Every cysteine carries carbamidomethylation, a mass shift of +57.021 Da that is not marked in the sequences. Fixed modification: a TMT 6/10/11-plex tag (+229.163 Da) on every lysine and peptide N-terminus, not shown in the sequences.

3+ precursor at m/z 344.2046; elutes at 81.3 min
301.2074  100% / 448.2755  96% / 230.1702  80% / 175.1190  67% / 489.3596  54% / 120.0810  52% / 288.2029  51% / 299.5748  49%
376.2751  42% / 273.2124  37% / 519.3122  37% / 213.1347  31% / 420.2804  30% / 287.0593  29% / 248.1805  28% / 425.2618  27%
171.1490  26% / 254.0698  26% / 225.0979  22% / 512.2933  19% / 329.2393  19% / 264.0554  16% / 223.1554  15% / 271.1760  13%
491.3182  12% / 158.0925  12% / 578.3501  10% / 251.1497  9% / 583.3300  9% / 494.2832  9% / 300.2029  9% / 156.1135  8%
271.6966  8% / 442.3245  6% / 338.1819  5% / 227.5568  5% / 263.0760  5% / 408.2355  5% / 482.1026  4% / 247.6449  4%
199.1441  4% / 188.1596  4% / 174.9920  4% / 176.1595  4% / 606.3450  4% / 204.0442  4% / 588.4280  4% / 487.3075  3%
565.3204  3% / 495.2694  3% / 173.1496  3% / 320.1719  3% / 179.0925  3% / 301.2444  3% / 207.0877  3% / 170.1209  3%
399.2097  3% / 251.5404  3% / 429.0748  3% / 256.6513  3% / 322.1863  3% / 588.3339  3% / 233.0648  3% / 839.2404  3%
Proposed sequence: AFASHIR
Posterior probability: 99%
Share of listed intensity explained: 66%
Cleavages seen: 6 of 6
Protein match: Large ribosomal subunit protein mL53 (MRPL53, Q96EL3)
Residues: 89-95
Observed mass: 1029.592 Da
Termini: one end was not made by the enzyme
Fragment ions: imm. F (120.0810); y(1)-NH3 (158.0925); y(1) (175.1190); internal SH-H2O (207.0877); y(3)++ (213.1347); internal HI-CO (223.1554); internal SH (225.0979); whole tag (230.1702); y(4)-H2O++ (247.6449); internal HI (251.1497); y(4)++ (256.6513); y(2)-NH3 (271.1760); a(1) (273.2124); y(2) (288.2029); b(1) (301.2074); internal SHI-H2O (320.1719); internal SHI (338.1819); y(3)-NH3 (408.2355); a(2) (420.2804); y(3) (425.2618); b(2) (448.2755); a(3) (491.3182); y(4)-H2O (494.2832); y(4)-NH3 (495.2694); y(4) (512.2933); b(3) (519.3122); y(5)-H2O (565.3204); a(4) (578.3501); y(5) (583.3300); b(4)-H2O (588.3339); b(4) (606.3450)

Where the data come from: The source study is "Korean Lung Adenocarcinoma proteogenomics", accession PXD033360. Source organism: Homo sapiens. The sample: material: lung tissue; clinical group: never-smoker lung adenocarcinoma without EGFR or ALK alteration; extract: tryptic peptides, high-pH reversed-phase fraction, global proteome; fraction: 10. The digest was prepared with trypsin. Acquisition details: instrument Q Exactive, fragmentation HCD.